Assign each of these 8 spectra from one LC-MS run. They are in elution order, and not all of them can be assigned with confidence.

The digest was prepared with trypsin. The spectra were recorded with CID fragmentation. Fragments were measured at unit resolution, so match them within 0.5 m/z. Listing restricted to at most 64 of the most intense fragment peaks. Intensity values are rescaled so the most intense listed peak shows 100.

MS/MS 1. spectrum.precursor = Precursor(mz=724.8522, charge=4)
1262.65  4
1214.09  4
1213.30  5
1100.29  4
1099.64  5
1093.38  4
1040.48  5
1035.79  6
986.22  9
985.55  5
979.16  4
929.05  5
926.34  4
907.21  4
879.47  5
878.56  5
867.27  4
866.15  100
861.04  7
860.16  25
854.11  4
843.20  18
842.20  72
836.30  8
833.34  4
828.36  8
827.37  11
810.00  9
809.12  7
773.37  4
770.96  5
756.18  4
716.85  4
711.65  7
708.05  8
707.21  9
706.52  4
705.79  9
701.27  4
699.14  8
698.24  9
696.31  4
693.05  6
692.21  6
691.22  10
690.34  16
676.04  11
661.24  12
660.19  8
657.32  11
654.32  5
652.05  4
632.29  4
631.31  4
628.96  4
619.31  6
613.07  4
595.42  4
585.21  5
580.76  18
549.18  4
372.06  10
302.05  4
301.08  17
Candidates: {"NHKEEMSQLTGQNSGDVNVEINVAPGK via the M+1 peak": "likely, 65%", "NHKEEMSQLTGQN[Deamidated]SGDVNVEINVAPGK": "long shot, 10%", "N[Deamidated]HKEEMSQLTGQNSGDVNVEINVAPGK": "long shot, 5%"}
Neutral mass: 2895.380 Da (M+1 peak)
Peak labels, taking the likeliest candidate:
301.08,y3
372.06,y4
549.18,b9 2+
585.21,y6
657.32,b18 3+
690.34,b19 3+
698.24,y7
827.37,y8
842.20,b23 3+
866.15,b24 3+
926.34,y9
985.55,b18 2+
1040.48,y10
1262.65,b23 2+

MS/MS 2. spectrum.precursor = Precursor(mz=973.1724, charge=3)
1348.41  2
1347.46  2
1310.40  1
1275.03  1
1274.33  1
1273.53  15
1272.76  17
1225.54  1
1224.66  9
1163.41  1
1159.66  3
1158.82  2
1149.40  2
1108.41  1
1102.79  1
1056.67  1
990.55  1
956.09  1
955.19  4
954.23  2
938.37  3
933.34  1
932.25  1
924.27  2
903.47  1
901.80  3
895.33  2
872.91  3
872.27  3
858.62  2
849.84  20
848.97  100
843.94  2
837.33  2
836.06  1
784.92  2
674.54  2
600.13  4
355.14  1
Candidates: {"DVSAPPPVSKPPAPTQPSPQPQIPC[Carbamidomethyl]PAR via the M+1 peak": "very likely, 85%"}
Neutral mass: 2916.495 Da (M+1 peak)
Order not fixed by the main ion series: D1-V2, S3-A4, P5-P12, A13-Q20, P21-I23, P24-R28
Peak labels:
600.13,y5
848.97,y24 3+
872.91,y16 2+
901.80,y26 3+
938.37,y8
1158.82,b23 2+
1272.76,y24 2+

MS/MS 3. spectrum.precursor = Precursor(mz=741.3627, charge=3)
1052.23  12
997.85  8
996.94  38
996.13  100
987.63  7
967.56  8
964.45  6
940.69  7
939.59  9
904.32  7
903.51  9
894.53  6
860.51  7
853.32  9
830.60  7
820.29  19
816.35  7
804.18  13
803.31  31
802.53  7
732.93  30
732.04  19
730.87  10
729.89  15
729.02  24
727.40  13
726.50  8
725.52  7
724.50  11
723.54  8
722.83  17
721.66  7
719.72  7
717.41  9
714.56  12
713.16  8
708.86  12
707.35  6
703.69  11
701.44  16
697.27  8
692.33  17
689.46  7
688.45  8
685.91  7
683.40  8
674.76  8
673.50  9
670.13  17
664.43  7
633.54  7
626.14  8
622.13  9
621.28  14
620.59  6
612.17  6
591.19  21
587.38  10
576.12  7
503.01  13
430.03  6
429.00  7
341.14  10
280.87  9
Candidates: {"TEGGATVTVKDDQVFSMNPPK via the M+1 peak": "very likely, 85%"}
Neutral mass: 2221.066 Da (M+1 peak)
Order not fixed by the main ion series: T1-E2, G4-A5, K10-V14, S16-N18, P19-K21
Peak labels:
341.14,y3
673.50,y6
692.33,b14-H2O 2+
701.44,b14 2+
703.69,y12 2+
717.41,b8
803.31,y14 2+
816.35,b9
820.29,y7
853.32,y15 2+
903.51,y16 2+
967.56,y18 2+
996.13,y19 2+

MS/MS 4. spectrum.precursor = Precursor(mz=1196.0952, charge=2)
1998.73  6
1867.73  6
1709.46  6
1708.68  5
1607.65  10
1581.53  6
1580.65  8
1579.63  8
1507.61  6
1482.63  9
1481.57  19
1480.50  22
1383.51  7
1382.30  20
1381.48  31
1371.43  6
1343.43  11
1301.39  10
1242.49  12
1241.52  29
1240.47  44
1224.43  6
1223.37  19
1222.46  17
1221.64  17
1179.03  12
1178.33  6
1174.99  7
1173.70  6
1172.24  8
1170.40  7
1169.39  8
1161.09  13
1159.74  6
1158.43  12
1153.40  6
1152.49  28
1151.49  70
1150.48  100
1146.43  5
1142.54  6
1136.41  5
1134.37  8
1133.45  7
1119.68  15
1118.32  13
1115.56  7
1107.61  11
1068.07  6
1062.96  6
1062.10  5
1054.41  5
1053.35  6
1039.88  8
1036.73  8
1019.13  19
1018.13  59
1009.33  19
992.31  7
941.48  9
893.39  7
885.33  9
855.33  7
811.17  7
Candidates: {"AKVPADTEVVC[Carbamidomethyl]APPTAYIDFAR": "very likely, 90%"}
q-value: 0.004
Neutral mass: 2390.176 Da
Order not fixed by the main ion series: A1-T7, P14-T15, Y17-D19, F20-R22
Peak labels:
855.33,y7
893.39,b9-H2O
992.31,b10-H2O
1053.35,y9
1133.45,y10-NH3
1142.54,a11
1150.48,y10
1151.49,y10 isotope
1221.64,y11
1241.52,b12
1242.49,b12 isotope
1381.48,y12
1382.30,y12 isotope
1480.50,y13
1481.57,y13 isotope
1579.63,y14
1580.65,y14 isotope
1607.65,b16
1708.68,y15
1998.73,b19

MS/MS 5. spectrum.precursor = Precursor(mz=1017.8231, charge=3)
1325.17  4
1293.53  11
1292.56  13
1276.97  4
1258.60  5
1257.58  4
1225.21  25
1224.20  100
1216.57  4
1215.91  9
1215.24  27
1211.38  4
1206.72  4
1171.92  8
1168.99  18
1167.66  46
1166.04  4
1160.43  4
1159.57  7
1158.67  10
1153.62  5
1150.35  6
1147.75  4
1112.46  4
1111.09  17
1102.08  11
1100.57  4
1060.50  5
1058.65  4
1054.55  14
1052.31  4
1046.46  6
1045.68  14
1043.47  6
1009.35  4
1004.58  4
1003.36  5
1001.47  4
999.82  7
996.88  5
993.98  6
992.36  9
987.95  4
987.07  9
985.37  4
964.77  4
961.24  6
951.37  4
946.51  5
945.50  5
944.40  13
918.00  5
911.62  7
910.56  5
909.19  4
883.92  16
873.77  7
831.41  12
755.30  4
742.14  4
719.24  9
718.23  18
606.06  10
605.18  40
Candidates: {"DGVHDIPEDAQLETAENSSVIIIPECTR": "very likely, 90%"}
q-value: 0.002
Neutral mass: 3050.447 Da
Order not fixed by the main ion series: D1-N17, P24-R28
Peak labels:
605.18,y5
606.06,y5 isotope
718.23,y6
719.24,y6 isotope
831.41,y7
918.00,b17 2+
944.40,y8
945.50,y8 isotope
1043.47,y9
1054.55,b20 2+
1102.08,b21-H2O 2+
1111.09,b21 2+
1158.67,b22-H2O 2+
1167.66,b22 2+
1215.24,b23-H2O 2+
1224.20,b23 2+

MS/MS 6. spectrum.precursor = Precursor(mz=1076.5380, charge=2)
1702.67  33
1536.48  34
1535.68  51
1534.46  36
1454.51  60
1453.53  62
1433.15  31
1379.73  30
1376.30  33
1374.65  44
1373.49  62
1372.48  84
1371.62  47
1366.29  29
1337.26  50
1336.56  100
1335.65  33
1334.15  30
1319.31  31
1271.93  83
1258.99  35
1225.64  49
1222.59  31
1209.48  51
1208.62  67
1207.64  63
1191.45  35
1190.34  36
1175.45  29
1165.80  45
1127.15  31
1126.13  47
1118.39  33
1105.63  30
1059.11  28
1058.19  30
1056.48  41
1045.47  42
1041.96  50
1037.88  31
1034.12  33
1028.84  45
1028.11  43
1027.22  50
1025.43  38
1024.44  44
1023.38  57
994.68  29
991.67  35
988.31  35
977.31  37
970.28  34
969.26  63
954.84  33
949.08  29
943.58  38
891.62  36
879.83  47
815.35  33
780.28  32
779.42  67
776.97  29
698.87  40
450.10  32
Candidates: {"VVWSMVAENLEECIVTTTK": "toss-up, 55%"}
Neutral mass: 2151.061 Da
Peak labels:
450.10,y4
1023.38,y9
1024.44,y9 isotope
1027.22,y18 2+
1379.73,y12
1702.67,b15

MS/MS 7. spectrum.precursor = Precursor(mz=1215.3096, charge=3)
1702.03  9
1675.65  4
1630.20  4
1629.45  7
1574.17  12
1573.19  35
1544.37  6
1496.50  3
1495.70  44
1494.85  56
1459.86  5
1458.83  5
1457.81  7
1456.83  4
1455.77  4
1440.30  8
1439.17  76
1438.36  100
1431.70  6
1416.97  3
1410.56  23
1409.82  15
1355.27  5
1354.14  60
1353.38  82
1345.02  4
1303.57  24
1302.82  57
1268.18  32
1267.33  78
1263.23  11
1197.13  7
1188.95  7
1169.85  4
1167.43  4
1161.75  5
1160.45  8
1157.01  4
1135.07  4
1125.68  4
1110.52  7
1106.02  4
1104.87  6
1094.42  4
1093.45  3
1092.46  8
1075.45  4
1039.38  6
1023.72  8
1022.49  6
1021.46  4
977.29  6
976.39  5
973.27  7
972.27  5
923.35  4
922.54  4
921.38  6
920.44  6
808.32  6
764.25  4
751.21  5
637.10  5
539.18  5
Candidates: {"QLGSLGVLGITAPVQYGGSGLGYLEHVLVMEEISR via the M+1 peak": "very likely, 90%"}
Neutral mass: 3642.907 Da (M+1 peak)
Order not fixed by the main ion series: Q1-S4, P13-Y16, G17-H26, V27-V29, M30-R35
Peak labels:
539.18,b6-NH3
764.25,y6
1022.49,b11-NH3
1023.72,y19 2+
1075.45,y9
1110.52,b12
1267.33,y23 2+
1302.82,y24 2+
1353.38,y25 2+
1409.82,y26 2+
1438.36,y27 2+
1494.85,y28 2+
1544.37,y29 2+
1573.19,y30 2+
1629.45,y31 2+

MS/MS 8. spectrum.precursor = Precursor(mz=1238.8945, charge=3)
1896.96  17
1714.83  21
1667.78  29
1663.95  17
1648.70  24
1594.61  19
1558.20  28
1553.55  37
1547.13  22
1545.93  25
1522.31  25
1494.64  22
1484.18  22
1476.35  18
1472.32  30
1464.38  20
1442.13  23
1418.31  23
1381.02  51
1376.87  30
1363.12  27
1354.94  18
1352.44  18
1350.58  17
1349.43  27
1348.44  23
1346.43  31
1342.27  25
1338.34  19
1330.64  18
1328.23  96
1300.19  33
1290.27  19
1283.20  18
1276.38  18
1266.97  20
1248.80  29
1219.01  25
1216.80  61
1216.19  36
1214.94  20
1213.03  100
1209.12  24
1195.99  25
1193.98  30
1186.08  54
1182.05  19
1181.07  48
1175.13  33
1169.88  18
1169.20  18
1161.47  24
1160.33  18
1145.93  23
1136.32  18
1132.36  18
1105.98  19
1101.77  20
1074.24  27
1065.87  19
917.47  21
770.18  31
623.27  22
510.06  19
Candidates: {"FMLN[Deamidated]GALTIGTMDGANVEMAEEAGEENFFIFGMR via the M+1 peak": "toss-up, 60%", "FMLNGALTIGTMDGANVEMAEEAGEEN[Deamidated]FFIFGMR via the M+1 peak": "long shot, 20%", "FMLN[Deamidated]GALTIGTMDGANVEMAEEAGEEN[Deamidated]FFIFGMR": "long shot, 5%"}
Neutral mass: 3713.662 Da (M+1 peak)
Peak labels, taking the likeliest candidate:
510.06,y4
623.27,y5
770.18,y6
917.47,y7
1145.93,y20 2+
1160.33,y9
1213.03,b24 2+
1342.27,b26 2+
1346.43,y11
1348.44,y24 2+ or b13-H2O
1376.87,y25 2+
1494.64,b15